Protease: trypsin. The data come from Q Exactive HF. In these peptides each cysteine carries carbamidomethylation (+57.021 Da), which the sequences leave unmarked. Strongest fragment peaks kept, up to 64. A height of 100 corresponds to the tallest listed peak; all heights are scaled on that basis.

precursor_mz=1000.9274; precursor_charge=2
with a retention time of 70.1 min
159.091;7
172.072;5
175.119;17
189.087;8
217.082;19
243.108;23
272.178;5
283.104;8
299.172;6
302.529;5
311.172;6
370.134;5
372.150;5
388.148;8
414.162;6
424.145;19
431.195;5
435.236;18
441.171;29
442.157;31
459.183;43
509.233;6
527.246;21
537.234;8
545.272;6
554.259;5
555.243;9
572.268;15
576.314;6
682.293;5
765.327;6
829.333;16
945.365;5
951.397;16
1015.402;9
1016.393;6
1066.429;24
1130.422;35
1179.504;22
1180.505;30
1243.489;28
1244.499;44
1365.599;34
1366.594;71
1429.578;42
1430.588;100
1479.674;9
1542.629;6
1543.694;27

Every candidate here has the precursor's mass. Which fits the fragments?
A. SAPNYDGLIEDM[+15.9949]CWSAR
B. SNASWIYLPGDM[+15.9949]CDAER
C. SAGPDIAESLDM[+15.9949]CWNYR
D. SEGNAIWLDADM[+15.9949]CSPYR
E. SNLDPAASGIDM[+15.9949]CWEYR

Answer: D

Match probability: 99%
Fragment matches: 175.119 y1, 435.236 y3, 682.293 y5, 829.333 y6, 1015.402 y8, 1130.422 y9, 1243.489 y10, 1429.578 y11, 217.082 b2, 388.148 b4, 459.183 b5, 572.268 b6, 951.397 y8-CH4SO, 1066.429 y9-CH4SO, 1179.504 y10-CH4SO, 370.134 b4-H2O, 441.171 b5-H2O, 442.157 b5-NH3, 554.259 b6-H2O, 555.243 b6-NH3, 189.087 a2, 243.108 GNA internal, 299.172 NAI internal, 372.150 EGNA internal, 159.091 immonium W, 1180.505 y10-CH4SO isotope